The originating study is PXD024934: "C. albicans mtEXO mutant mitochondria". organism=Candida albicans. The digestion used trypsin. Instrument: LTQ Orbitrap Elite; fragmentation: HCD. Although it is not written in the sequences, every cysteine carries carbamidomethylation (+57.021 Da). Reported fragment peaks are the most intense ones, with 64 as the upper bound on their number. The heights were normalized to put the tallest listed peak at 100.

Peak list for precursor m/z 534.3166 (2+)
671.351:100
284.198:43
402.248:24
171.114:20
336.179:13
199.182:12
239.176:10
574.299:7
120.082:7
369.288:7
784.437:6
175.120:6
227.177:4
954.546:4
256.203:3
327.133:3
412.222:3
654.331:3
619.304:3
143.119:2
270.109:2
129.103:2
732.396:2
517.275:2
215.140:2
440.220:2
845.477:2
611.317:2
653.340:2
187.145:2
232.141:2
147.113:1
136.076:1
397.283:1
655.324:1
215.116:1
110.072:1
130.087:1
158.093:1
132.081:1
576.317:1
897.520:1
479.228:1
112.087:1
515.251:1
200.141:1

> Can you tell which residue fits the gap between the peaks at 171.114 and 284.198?
The separation is 113.084, consistent with leucine or isoleucine (L/I) at residue mass 113.084.

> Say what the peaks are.
175.120  y1
232.141  y2
402.248  y4
517.275  y5
574.299  y6
671.351  y7
336.179  y7(2+)
784.437  y8
897.520  y9
954.546  y10
171.114  b2
284.198  b3
397.283  b4
158.093  y1-17
215.116  y2-17
653.340  y7-18
143.119  a2
256.203  a3
369.288  a4
199.182  internal LI-28
227.177  internal LI
270.109  internal PGD
327.133  internal PGDG
112.087  imm. R-17

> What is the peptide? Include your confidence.
IGLIPGDGIGR
Match confidence: 0.99
Competing matches: none found

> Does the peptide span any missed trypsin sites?
No missed cleavages.